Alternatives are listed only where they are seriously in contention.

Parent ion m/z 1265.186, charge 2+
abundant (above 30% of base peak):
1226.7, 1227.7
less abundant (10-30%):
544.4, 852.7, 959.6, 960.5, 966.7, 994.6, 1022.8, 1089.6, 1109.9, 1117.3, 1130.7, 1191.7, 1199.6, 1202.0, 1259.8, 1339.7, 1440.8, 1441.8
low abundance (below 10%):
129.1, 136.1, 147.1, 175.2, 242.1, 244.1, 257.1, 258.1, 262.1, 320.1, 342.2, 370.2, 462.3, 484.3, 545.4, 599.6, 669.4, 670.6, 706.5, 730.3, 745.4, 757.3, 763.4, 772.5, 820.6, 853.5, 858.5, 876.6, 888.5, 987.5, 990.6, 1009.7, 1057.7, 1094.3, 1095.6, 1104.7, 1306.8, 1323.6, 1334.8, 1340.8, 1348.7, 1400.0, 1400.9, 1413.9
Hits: {"AQGLYETINVTIPAGIQTDQKIR": "high"}
Modified residues: none
Theoretical neutral mass: 2528.3599 Da
Share of listed intensity explained: 44%
Bond coverage: 11 of 22
Protein match: DnaJ homolog subfamily A member 3, mitochondrial (Dnaja3, Q99M87)
Residues: 365-387
Organism: Mus musculus
Annotated peaks: 136.1: Imm-Y, 175.2: y1, 257.1: b3, 342.2: a4, 370.2: b4, 544.4: y4, 745.4: b7-H2O, 763.4: b7, 858.5: b8-H2O, 876.6: b8, 888.5: y7, 990.6: b9, 1089.6: b10, 1226.7: y11, 1227.7: y11 isotope, 1339.7: y12, 1340.8: y12 isotope, 1440.8: y13, 1441.8: y13 isotope

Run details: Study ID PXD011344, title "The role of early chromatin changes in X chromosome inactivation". Material from Mus musculus was analysed. Recorded for this sample: strain: TX1072 female embryonic stem cell line or derived clone; material: embryonic stem cell nuclear extract; extract: anti-FLAG immunoprecipitation, on-bead digest. Cleaved with trypsin. MS/MS on Orbitrap Fusion, fragmentation by HCD. The fragment scans are low resolution (about ±0.5 m/z).